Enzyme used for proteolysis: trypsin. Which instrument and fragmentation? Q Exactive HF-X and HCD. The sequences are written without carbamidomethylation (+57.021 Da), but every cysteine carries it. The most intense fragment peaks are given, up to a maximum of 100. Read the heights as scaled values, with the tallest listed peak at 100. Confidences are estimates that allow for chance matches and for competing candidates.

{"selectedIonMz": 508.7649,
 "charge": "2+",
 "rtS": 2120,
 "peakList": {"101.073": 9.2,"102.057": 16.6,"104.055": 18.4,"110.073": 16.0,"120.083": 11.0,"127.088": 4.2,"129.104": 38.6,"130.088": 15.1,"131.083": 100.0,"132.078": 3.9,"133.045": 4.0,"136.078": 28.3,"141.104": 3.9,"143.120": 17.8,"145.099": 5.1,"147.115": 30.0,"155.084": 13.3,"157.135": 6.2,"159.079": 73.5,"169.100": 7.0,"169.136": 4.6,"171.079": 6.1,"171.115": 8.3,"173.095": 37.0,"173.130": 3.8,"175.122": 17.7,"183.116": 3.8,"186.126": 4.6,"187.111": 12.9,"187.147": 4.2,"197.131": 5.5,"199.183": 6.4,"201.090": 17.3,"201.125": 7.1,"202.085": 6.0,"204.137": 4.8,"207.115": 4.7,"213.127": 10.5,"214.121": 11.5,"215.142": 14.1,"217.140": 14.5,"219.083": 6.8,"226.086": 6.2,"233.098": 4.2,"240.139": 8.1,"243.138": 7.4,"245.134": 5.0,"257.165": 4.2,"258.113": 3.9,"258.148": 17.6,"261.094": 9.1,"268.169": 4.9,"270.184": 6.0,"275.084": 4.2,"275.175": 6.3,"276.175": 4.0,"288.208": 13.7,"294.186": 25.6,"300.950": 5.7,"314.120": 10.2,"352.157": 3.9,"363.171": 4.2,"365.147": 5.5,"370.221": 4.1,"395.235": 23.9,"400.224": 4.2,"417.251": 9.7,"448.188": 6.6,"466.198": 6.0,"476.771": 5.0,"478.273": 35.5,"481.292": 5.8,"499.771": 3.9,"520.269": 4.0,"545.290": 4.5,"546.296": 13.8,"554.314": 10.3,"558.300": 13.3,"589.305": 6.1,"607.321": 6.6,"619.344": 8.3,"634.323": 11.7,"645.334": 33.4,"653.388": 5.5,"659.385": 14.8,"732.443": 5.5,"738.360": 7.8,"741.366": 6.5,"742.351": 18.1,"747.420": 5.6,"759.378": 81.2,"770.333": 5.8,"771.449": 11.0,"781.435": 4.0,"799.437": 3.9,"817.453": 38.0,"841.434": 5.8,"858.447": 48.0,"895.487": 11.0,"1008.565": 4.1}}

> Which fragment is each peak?
y1 +K at 147.115 | y2 +F at 294.186 | y3 +T at 395.235 | y4 +Y at 558.300 | y5 +S at 645.334 | y6 +N at 759.378 | y7 +V at 858.447 | b2 +SA at 159.079 | b3 +V at 258.148 | y1-H2O at 129.104 | y1-NH3 at 130.088 | y2-H2O at 276.175 | y6-H2O at 741.366 | y6-NH3 at 742.351 | b3-H2O at 240.139 | a2 at 131.083 | int(AV-CO) at 143.120 | int(AV) at 171.115 | int(VN-CO) at 186.126 | int(NS) at 202.085 | int(VN) at 214.121 | int(SYT) at 352.157 | int(NSYT) at 466.198 | immonium F at 120.083 | immonium Y at 136.078

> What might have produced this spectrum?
{"SAVNSYTFK": "99%"}

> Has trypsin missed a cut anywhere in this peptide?
There are none.